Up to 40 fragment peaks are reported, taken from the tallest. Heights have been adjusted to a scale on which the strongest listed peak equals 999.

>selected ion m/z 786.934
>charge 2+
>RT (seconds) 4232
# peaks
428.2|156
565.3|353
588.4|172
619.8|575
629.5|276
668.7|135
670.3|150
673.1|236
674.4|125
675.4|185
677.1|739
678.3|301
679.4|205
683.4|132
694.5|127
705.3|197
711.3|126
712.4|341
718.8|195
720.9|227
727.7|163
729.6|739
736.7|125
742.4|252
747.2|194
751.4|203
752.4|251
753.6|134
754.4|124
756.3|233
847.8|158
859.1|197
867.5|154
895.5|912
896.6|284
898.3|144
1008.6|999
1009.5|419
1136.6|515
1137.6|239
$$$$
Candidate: DISPNRLVLKTDTT
Match probability: 99%
PTMs: none | Molecular formula: C67H117N19O24 | Calculated mass: 1571.8519 Da | Explained intensity: 55% | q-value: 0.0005 | From protein: Histidine biosynthesis bifunctional protein his7 (his7, O59667) | Residues: 90-103 | Taxon: Schizosaccharomyces pombe | Neutral mass: 1571.853 Da
Identified fragments: 565.3 [y(5)], 678.3 [y(6)], 629.5 [y(11)++], 673.1 [y(12)++], 729.6 [y(13)++], 683.4 [b(6)], 895.5 [b(8)], 1008.6 [b(9)], 1136.6 [b(10)], 677.1 [b(12)++], 867.5 [a(8)], 896.6 [b(8) isotope], 1009.5 [b(9) isotope], 1137.6 [b(10) isotope]

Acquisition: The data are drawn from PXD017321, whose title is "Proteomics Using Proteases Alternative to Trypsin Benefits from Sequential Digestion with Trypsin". Sample species: Schizosaccharomyces pombe OY26. Conditions of this sample: strain: oy26; material: whole cell lysate; extract: in-gel digest with AspN. Proteolysis was carried out with Asp-N. Spectra were recorded on LTQ Orbitrap Elite using CID fragmentation. MS2 resolution: low (0.5 m/z tolerance).